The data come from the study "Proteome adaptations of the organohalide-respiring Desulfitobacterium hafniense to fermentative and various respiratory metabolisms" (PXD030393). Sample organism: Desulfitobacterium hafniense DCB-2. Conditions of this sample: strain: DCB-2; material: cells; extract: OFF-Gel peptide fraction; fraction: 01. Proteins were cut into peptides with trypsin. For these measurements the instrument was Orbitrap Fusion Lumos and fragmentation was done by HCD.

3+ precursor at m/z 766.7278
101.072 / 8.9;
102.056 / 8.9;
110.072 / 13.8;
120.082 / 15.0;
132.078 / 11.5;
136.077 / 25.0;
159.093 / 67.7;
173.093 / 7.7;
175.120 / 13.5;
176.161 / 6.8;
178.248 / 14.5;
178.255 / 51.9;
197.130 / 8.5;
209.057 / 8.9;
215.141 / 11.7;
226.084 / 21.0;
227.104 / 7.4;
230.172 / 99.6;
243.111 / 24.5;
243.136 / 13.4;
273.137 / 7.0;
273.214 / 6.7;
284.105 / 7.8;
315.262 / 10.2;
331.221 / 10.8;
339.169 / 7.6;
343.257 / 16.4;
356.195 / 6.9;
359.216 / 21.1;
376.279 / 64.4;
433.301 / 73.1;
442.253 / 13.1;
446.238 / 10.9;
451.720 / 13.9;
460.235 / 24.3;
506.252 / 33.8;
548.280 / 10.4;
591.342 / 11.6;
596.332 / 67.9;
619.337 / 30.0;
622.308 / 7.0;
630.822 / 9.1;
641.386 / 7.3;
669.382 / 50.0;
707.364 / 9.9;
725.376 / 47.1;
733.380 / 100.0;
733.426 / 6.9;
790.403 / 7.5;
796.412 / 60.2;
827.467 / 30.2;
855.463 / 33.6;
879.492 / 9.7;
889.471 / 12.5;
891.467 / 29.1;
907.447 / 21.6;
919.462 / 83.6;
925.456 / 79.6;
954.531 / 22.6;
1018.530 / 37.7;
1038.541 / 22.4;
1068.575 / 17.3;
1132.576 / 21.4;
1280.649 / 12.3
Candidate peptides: {"[TMT6plex]-EM[Oxidation]INWVNQLEAEM[Dioxidation]GK[TMT6plex]": 0.90}
Monoisotopic mass: 2297.1437 Da
Share of listed intensity explained: 75%
Backbone bonds with an ion: 14 of 14
From protein: Hydrogen:quinone oxidoreductase (Dhaf_2742, B8FWF6)
Position in protein: 390-404
Organism: Desulfitobacterium hafniense
Precursor neutral mass: 2297.162 Da
Interpreted peaks: immonium Q 101.072 | immonium E 102.056 | immonium W 159.093 | internal-LE-CO 215.141 | whole tag 230.172 | internal-NQ 243.111 | internal-LE 243.136 | a1 331.221 | internal-NQL 356.195 | b1 359.216 | y1 376.279 | y2 433.301 | b2-CH4SO 442.253 | b2 506.252 | a3 591.342 | y3 596.332 | b3 619.337 | b4-CH4SO 669.382 | y4-H2O 707.364 | y4 725.376 | b4 733.380 | y5 796.412 | b5-CH4SO 855.463 | a5 891.467 | y6-H2O 907.447 | b5 919.462 | y6 925.456 | b6-CH4SO 954.531 | b6 1018.530 | y7 1038.541 | b7-CH4SO 1068.575 | b7 1132.576 | y9 1280.649